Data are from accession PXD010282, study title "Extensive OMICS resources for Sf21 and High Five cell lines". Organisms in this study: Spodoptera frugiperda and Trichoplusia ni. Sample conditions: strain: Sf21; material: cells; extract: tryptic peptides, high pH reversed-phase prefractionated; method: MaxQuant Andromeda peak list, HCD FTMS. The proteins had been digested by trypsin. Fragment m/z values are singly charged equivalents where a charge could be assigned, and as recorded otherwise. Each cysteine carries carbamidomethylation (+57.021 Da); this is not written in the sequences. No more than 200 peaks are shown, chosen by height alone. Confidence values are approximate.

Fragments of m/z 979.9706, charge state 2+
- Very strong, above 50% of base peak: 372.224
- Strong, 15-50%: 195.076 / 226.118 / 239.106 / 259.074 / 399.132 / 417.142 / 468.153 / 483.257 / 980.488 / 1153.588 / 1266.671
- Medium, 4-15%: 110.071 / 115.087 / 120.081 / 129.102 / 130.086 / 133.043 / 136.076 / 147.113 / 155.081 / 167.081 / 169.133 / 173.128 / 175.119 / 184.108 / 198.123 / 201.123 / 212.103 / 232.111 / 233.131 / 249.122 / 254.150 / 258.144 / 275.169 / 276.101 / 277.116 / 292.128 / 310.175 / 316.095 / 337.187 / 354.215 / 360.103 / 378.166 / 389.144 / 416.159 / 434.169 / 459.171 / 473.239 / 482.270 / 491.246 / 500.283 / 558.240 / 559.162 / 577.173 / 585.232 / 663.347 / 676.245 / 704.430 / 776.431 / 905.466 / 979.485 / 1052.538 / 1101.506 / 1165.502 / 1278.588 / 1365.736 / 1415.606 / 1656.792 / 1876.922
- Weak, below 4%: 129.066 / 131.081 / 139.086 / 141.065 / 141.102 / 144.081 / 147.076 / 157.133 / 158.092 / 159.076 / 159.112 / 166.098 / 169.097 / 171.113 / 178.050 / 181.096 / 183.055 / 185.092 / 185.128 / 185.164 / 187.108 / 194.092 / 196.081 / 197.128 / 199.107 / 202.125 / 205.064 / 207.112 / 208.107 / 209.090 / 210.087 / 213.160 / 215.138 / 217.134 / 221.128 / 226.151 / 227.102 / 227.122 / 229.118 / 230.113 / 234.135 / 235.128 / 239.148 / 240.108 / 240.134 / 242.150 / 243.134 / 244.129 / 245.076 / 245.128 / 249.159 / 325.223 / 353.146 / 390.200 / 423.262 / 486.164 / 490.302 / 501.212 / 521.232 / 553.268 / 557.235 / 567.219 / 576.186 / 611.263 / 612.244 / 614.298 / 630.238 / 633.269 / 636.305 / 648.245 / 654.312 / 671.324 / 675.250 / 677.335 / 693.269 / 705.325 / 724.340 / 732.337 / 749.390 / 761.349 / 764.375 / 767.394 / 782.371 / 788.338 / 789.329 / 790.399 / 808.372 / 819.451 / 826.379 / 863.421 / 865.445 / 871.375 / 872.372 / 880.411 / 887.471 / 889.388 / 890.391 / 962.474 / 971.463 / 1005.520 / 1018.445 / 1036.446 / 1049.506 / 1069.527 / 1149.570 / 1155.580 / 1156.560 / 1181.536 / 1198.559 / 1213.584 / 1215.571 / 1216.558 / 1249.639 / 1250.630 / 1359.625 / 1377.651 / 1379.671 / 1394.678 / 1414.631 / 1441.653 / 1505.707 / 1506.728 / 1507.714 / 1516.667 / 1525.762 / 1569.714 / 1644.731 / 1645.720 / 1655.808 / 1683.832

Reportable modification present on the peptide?
Yes (oxidation on M2).

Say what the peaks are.
372.224 y3, 226.118 QP internal, 417.142 b4-NH3, 483.257 y4-NH3, 259.074 b2-NH3, 1153.588 y9, 1266.671 y10, 136.076 imm. Y, 416.159 b4-H2O, 258.144 y2-NH3, 147.113 y1, 275.169 y2, 129.102 y1-H2O, 1052.538 y8, 663.347 y5, 482.270 y4-H2O, 120.081 imm. F, 276.101 b2, 491.246 LTFE internal, 905.466 y7, 776.431 y6, 316.095 b3-NH3, 500.283 y4, 577.173 b5-NH3, 212.103 b2-CH4SO, 133.043 imm. C(cam), 277.116 FE internal, 378.166 TFE internal, 1278.588 b11-H2O, 434.169 b4, 130.086 y1-NH3, 198.123 QP-CO internal, 354.215 y3-H2O, 292.128 YQ internal, 1165.502 b10-H2O, 1365.736 y11, 249.122 TF internal, 676.245 b6-NH3, 390.200 FEL internal, 227.122 QP internal M+1, 159.076 GT internal, 1525.762 y12, 971.463 p-NH3 2+, 1683.832 y14, 197.128 LT-H2O internal, 215.138 LT internal, 131.081 GT-CO internal, 789.329 b7-NH3, 221.128 TF-CO internal, 205.064 M[+15.9949]G internal, 185.164 VL-CO internal, 213.160 VL internal, 1441.653 b12-H2O, 243.134 EL internal, 788.338 b7-H2O, 576.186 b5-H2O, 889.388 b8-H2O, 675.250 b6-H2O, 887.471 y7-H2O, 1036.446 b9-H2O, 141.065 GT-H2O internal, 1249.639 y10-NH3, 553.268 FELY internal, 1569.714 b13-H2O, 693.269 b6

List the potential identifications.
{"QM[+15.9949]GTCVLTFELYQPQK": "very strong, 99%"}

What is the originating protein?
Uncharacterized protein LOC118267657 (LOC118267657, A0A9R0D2G6, Spodoptera frugiperda), residues 95 to 110.

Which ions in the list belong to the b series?
b2, b4 and b6.

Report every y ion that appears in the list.
y1, y2, y3, y4, y5, y6, y7, y8, y9, y10, y11, y12 and y14.

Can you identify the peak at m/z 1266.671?
Ion y10 is the peak at m/z 1266.671: the last 10 residues (LTFELYQPQK), charge 1+.